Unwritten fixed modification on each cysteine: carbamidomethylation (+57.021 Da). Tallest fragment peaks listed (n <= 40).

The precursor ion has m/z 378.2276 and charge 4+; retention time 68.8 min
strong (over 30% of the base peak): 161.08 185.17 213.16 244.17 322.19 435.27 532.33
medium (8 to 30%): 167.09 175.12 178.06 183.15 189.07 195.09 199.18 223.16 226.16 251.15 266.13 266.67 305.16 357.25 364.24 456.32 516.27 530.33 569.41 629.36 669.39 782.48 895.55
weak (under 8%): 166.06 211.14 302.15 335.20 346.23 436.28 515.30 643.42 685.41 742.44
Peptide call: VGHALHLLHPIFR
Confidence in the match: confident, 99%
Modified residues: none | Theoretical neutral mass: 1508.8728 Da | Precursor mass error: +5.6 ppm | Intensity explained: 32% | Bonds covered: 7 of 12 | Precursor neutral mass: 1508.881 Da
Assignments: 175.12 y1, 266.13 GHA internal, 266.67 y4(2+), 305.16 y2-NH3, 322.19 y2, 335.20 y5(2+), 364.24 LHL internal, 435.27 y3, 515.30 y4-NH3, 532.33 y4, 669.39 y5, 782.48 y6, 895.55 y7

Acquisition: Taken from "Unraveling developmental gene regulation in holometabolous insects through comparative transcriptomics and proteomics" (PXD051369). The specimen is from Bombyx mori. Experimental condition: material: whole animal; time: egg, freshly laid (white); stage: egg. Protease used: trypsin. Measured on Orbitrap Exploris 480 (HCD).